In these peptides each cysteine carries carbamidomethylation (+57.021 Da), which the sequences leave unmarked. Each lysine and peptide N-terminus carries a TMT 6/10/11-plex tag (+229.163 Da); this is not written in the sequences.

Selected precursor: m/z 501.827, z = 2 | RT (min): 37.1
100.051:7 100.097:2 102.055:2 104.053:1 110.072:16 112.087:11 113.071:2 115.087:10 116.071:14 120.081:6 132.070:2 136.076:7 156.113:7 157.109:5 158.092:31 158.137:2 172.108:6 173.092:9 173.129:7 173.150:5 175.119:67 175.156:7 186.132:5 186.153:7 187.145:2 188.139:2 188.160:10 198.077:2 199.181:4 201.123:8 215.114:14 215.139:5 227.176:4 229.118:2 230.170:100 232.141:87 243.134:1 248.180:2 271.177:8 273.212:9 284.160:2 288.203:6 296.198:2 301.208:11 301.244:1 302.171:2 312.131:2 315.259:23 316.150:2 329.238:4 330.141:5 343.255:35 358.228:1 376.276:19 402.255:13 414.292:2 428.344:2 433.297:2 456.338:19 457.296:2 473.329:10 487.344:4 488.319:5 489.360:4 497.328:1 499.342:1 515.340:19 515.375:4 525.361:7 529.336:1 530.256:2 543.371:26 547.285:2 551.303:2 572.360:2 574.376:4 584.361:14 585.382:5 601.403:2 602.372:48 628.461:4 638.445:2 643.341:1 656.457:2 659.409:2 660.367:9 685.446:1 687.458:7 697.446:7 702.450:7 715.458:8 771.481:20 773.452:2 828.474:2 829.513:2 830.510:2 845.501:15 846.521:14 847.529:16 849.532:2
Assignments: y1 = 175.119, y2 = 288.203, y4 = 488.319, y5 = 601.403, y6 = 702.450, b1 = 301.208, b2 = 402.255, b3 = 515.340, b4 = 602.372, b5 = 715.458, y1-H2O = 157.109, y1-NH3 = 158.092, y2-NH3 = 271.177, b3-H2O = 497.328, b4-H2O = 584.361, b5-H2O = 697.446, a1 = 273.212, a3 = 487.344, a4 = 574.376, a5 = 687.458, internal-TLS-H2O = 284.160, internal-TLS = 302.171, R-NH3 immonium = 112.087, tag ion = 230.170
Match: ATLSLLR, very strong
Calculated monoisotopic mass: 1001.6436 Da
Share of listed intensity explained: 42%
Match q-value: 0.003
Organism: Danio rerio
Precursor neutral mass: 1001.639 Da
Order not shown by the fragments: none

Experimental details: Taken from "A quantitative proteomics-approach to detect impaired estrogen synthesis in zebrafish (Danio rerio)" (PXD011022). Sample: Danio rerio. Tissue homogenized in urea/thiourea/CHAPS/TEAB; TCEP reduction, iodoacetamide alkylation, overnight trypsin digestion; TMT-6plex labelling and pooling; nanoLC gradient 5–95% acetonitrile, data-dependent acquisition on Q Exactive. Conditions of this sample: material: testis; time: 21 days exposure. Protease used: trypsin. The mass spectrometer used for acquisition was Q Exactive.